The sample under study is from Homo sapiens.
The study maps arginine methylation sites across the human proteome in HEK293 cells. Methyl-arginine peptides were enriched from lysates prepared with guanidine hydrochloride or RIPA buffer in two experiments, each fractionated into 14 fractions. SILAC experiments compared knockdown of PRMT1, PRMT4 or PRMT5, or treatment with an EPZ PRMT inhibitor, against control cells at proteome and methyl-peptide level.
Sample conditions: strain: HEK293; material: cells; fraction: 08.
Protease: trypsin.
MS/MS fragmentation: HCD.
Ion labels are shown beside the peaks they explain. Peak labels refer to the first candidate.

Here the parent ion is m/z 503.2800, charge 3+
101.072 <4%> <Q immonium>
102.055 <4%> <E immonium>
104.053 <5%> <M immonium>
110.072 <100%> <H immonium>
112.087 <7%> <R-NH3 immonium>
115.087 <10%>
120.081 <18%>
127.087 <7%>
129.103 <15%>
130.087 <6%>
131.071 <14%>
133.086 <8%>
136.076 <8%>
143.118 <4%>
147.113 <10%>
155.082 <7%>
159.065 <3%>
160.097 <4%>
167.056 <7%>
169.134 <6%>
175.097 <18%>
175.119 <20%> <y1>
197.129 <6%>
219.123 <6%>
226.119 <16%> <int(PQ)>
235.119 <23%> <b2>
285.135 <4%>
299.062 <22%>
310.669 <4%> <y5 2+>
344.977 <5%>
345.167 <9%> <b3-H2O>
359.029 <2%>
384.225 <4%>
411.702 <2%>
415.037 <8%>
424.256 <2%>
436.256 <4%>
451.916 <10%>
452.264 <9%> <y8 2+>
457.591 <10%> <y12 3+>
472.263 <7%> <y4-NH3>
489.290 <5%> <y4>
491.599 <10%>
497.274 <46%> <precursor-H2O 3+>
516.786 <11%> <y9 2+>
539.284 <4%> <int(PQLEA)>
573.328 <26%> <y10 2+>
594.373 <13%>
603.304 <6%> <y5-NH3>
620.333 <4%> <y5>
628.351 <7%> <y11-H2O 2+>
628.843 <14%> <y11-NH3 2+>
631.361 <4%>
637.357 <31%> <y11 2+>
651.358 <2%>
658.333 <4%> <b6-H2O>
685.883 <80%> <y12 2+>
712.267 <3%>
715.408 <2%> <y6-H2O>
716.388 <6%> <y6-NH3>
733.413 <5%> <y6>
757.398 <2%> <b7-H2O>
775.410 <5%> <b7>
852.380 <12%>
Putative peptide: HPQLEAVLMGTRR
Confidence: very high, 99%
Other candidates: none
Elemental formula: C64H110N22O18S | Theoretical neutral mass: 1506.8089 Da | Precursor mass error: +6.1 ppm | Source protein: FAD synthase (FLAD1, Q8NFF5) | Protein positions: 478-490 | Species: Homo sapiens | Measured neutral mass: 1506.818 Da | Order not shown by the fragments: A6-V7, G10-R12